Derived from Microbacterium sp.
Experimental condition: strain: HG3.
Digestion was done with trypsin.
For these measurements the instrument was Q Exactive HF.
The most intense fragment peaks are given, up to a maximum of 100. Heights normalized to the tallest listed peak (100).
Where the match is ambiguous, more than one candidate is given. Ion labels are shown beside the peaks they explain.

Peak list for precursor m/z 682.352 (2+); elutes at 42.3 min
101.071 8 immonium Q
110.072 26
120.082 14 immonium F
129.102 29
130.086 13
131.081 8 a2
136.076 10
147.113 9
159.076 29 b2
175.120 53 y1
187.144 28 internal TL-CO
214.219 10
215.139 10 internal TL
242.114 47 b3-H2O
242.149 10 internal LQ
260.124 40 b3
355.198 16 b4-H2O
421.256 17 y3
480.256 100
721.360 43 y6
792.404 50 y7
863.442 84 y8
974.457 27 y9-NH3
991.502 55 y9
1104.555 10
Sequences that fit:
1. SATLQAAGQDFVR - secure, 99%
Matched intensity: 72%; Cleavages seen: 8 of 12; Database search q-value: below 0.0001